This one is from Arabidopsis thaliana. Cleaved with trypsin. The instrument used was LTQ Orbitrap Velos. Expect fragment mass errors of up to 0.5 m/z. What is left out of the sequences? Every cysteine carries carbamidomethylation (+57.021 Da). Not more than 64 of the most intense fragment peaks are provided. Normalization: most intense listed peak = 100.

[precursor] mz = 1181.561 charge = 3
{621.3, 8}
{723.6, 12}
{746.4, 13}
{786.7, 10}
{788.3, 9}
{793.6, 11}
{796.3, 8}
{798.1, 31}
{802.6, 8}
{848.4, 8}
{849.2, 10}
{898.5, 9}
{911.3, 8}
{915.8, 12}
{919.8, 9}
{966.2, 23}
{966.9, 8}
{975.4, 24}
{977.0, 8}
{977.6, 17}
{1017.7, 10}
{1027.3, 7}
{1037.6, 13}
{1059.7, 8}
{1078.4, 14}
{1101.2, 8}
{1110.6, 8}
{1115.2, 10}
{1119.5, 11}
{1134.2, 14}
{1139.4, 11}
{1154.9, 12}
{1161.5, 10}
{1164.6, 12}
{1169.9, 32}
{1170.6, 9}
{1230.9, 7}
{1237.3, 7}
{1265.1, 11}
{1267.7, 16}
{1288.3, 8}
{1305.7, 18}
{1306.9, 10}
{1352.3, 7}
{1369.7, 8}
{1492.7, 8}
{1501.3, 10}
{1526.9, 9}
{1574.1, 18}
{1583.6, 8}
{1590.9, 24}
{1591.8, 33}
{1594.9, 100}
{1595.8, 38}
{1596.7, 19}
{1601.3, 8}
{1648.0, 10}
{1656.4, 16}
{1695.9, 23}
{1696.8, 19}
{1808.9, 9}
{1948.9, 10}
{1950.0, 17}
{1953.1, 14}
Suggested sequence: RADDSGFQSNNLWVGSLTPETTESDLTELFGR, 0.90
Explained intensity: 56%
Cleavages seen: 10 of 31
Neutral mass: 3541.661 Da
Termini: one end was not made by the enzyme
Fragment matches:
ion	m/z
y14	1594.9
y14 M+1	1595.8
y29-H2O^2+	1591.8
y14^2+	798.1
b14	1590.9
b18-H2O^2+	966.2
y15	1695.9
y15 M+1	1696.8
b12	1305.7
b29-H2O^2+	1574.1
b30^2+	1656.4
y11	1267.7
y18	1953.1
b13^2+	746.4
y9	1037.6
b17-H2O^2+	915.8
a11	1164.6
y20^2+	1119.5
b12 M+1	1306.9
y19-H2O^2+	1017.7
b18	1948.9
y16	1808.9
y20-H2O^2+	1110.6
y5	621.3
b24-H2O^2+	1288.3
b14^2+	796.3
y18^2+	977.0